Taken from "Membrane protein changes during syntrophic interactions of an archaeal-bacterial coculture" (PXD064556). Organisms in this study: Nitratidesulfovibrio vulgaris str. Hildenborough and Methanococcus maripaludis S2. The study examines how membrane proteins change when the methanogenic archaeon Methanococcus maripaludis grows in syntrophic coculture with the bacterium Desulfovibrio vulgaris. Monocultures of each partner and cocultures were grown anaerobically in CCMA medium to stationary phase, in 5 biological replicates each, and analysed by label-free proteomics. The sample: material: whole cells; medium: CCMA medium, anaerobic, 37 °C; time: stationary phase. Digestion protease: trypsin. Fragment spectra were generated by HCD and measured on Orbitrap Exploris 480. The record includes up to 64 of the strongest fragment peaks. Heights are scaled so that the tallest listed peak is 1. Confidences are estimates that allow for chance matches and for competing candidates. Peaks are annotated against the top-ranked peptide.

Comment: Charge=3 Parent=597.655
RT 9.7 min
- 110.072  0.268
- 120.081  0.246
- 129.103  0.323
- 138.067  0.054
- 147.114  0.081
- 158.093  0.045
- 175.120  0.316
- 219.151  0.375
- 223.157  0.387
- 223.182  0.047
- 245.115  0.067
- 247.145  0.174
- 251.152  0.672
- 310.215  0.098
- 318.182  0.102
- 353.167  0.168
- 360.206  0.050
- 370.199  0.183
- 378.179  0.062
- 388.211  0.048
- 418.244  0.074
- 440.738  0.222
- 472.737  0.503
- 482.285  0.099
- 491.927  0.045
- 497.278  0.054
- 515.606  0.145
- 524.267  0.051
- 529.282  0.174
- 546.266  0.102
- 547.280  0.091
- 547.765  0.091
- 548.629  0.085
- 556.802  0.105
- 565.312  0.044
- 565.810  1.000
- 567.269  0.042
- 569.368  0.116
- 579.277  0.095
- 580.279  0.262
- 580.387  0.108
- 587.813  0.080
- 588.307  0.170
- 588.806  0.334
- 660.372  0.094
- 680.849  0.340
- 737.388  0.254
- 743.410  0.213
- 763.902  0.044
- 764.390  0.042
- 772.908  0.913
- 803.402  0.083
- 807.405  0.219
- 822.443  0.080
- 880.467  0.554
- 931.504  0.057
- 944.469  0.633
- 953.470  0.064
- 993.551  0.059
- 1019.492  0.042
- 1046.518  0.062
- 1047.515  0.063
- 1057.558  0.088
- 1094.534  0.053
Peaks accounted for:
imm(F)	120.08
y1-NH3	158.09
y1	175.12
a2	219.15
b2	247.15
b3	318.18
y13+++	491.93
y14+++	515.61
y5	546.27
y15+++	548.63
y10++	587.81
y12++	680.85
y13++	737.39
y14-H2O++	763.90
b14-H2O++	764.39
y14++	772.91
y7	803.40
y15++	822.44
y8	931.50
y9	1046.52
y9 M+1	1047.52
Candidate: FVALGEKDKEKADNAR
Match probability: 99%
Next best: nothing close
Calculated monoisotopic mass: 1789.9323 Da
Matched intensity: 31%
Bonds covered: 10 of 15
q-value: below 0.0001
Protein match: TPR domain protein (DVU_2896, Q727F9)
Position in protein: 964-979
Measured neutral mass: 1789.943 Da
Residues the ladder does not order: G5-E6, E10-K11, A12-A15